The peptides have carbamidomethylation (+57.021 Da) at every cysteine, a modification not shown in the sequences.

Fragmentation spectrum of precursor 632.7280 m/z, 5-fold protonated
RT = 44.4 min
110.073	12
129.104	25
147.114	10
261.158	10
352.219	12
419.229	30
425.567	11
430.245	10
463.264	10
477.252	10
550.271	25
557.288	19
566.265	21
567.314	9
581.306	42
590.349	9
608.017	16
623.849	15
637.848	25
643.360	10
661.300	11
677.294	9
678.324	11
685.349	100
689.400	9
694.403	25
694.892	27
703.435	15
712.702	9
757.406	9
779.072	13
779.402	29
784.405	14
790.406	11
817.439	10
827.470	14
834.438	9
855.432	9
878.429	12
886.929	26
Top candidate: RHLYDPKNHILPPM[+15.9949]DHSTISLQMGTNK
Reliability: 0.85
PTMs: oxidation on M14; Monoisotopic mass: 3158.5754 Da; Mass error: +8.9 ppm; Intensity explained: 56%; Cleavages seen: 11 of 26; Protein: Calponin-2 (CNN2, Q99439); Species: Homo sapiens; Neutral mass: 3158.604 Da
Matched peaks: 110.07: imm H, 129.10: y1-18, 147.11: y1, 261.16: y2, 419.23: y4, 425.57: b10(3+), 463.26: b11(3+), 550.27: y5, 581.31: b9(2+), 590.35: int PKNHI, 637.85: b10(2+), 661.30: y6-17, 678.32: y6, 685.35: b5, 703.44: int PKNHIL, 712.70: y19(3+), 790.41: b20(3+), 886.93: y16(2+)

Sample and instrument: Derived from Homo sapiens. The peptides result from digestion with trypsin. Fragmentation: HCD.